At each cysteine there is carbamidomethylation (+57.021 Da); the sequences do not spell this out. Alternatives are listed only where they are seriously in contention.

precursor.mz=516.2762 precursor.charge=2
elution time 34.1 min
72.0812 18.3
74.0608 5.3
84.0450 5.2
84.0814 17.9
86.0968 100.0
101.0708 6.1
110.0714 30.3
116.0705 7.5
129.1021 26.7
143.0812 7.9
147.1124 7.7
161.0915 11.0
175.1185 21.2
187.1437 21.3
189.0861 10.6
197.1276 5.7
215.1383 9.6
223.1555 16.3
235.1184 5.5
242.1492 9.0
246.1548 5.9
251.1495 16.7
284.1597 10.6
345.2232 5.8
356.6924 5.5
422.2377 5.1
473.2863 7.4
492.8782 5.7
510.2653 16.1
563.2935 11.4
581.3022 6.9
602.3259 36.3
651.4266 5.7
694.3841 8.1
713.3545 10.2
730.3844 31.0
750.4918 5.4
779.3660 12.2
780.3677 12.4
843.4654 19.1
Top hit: STLQEQVAR, near certain
Mods: none | Monoisotopic mass: 1030.5407 Da | Bonds covered: 7 of 8 | Protein match: Squalene-hopene cyclase (BATR1942_08330, A0ABM5LXG9) | Residues: 2-10 | Precursor neutral mass: 1030.538 Da
Peaks accounted for:
72.0812 18.3 "V immonium"
74.0608 5.3 "T immonium"
84.0450 5.2 "E-H2O immonium"
84.0814 17.9 "?"
86.0968 100.0 "L/I immonium"
101.0708 6.1 "Q immonium"
110.0714 30.3 "?"
116.0705 7.5 "?"
129.1021 26.7 "?"
143.0812 7.9 "?"
147.1124 7.7 "?"
161.0915 11.0 "a(2)"
175.1185 21.2 "y(1)"
187.1437 21.3 "internal TL-CO"
189.0861 10.6 "b(2)"
197.1276 5.7 "internal TL-H2O"
215.1383 9.6 "internal TL"
223.1555 16.3 "?"
235.1184 5.5 "?"
242.1492 9.0 "internal LQ"
246.1548 5.9 "y(2)"
251.1495 16.7 "?"
284.1597 10.6 "b(3)-H2O"
345.2232 5.8 "y(3)"
356.6924 5.5 "y(6)-H2O^2"
422.2377 5.1 "y(7)^2"
473.2863 7.4 "y(4)"
492.8782 5.7 "?"
510.2653 16.1 "?"
563.2935 11.4 "?"
581.3022 6.9 "?"
602.3259 36.3 "y(5)"
651.4266 5.7 "?"
694.3841 8.1 "?"
713.3545 10.2 "y(6)-NH3"
730.3844 31.0 "y(6)"
750.4918 5.4 "?"
779.3660 12.2 "?"
780.3677 12.4 "?"
843.4654 19.1 "y(7)"
Apparently also in the isolation window: KRPVIGVTLAPHEK, 3+, precursor 515.65. Ions: 147.1124 y(1), 510.2653 y(4), 581.3022 y(5), 651.4266 b(6), 694.3841 y(6), 750.4918 b(7)

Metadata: Sample from Bacillus atrophaeus ATCC 9372. Conditions of this sample: strain: ATCC 9372; material: spores; extract: SDS-PAGE single band, trypsin digest. The peptides result from digestion with trypsin. Acquisition instrument: Q Exactive HF.